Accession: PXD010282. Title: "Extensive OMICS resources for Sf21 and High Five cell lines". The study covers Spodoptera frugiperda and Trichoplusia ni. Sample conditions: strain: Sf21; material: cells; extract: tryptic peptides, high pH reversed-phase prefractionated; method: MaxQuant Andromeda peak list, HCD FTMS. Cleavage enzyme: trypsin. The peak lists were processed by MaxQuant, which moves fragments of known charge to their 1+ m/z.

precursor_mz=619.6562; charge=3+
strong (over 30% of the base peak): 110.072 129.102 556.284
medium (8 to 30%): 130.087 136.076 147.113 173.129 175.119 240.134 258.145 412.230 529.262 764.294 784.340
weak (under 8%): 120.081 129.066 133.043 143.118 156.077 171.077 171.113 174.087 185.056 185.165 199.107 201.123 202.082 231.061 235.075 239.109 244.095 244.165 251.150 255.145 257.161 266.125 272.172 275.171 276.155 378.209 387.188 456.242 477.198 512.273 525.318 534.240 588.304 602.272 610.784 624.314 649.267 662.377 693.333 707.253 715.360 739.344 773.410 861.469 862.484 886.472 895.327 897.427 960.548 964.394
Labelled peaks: {"147.11": "y1", "275.17": "y2", "412.23": "y3", "525.32": "y4", "662.38": "y5", "861.47": "y7", "202.08": "b2", "624.31": "b6", "784.34": "b7", "897.43": "b8", "129.10": "y1-H2O", "130.09": "y1-NH3", "257.16": "y2-H2O", "258.15": "y2-NH3", "773.41": "y6-NH3", "185.06": "b2-NH3", "174.09": "a2", "110.07": "imm. H", "133.04": "imm. C(cam)"}
Suggested sequence: NSLHTAC(cam)IVAQHIHQK
How sure: firm, 99%
Mods: carbamidomethylation on C7; Formula: C79H129N27O23S; Calculated mass: 1855.9475 Da; Mass error: -0.4 ppm; Matched intensity: 37%; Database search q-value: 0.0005; Source protein: Myotubularin-related protein 9 (LOC118262205, A0A2H1W818); Precursor neutral mass: 1855.947 Da; Order taken from the database: N1-S2, L3-A6, A10-Q11